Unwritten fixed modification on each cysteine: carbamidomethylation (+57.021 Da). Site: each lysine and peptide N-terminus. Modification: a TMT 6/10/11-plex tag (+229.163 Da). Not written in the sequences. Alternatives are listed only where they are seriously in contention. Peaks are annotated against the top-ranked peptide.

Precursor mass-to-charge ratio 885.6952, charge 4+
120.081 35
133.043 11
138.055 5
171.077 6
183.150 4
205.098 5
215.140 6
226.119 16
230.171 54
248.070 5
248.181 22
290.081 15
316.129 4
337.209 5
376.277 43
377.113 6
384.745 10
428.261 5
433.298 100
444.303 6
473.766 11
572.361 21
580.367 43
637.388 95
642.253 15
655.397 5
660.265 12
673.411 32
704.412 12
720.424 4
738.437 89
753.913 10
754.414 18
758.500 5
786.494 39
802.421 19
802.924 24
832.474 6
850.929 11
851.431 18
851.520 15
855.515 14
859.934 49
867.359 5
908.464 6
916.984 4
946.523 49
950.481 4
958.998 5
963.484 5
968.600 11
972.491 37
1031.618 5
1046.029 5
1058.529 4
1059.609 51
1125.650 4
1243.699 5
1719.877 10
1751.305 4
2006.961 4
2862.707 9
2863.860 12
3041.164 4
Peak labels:
ion	m/z
immonium F	120.081
immonium C(cam)	133.043
int. FG	205.098
int. TI	215.140
int. PQ	226.119
tag ion	230.171
int. SC	248.070
int. CE	290.081
y1+	376.277
int. SCE	377.113
y2+	433.298
b2+	444.303
b3+	572.361
y3+	580.367
y4+	637.388
b4-H2O+	655.397
b4+	673.411
y5-H2O+	720.424
y5+	738.437
a5+	758.500
b5+	786.494
y6+	851.520
b6+	946.523
a7+	1031.618
b7+	1059.609
b9+	1243.699
Peptide: TIQTICLPSM[Oxidation]YNDPQFGTSCEITGFGK
Assignment confidence: 75%
Alternatives: TIQTICLPSMYNDP[Oxidation]QFGTSCEITGFGK (confidence 15%)
The peaks do not settle the modification site.
Protein match: Urokinase-type plasminogen activator (PLAU, P00749) | Position in protein: 294-320

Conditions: Organism: Homo sapiens. The sample: material: lung tissue; clinical group: never-smoker lung adenocarcinoma without EGFR or ALK alteration; extract: tryptic peptides, high-pH reversed-phase fraction, global proteome; fraction: 10. The sample was digested using trypsin. These are HCD spectra acquired on Q Exactive.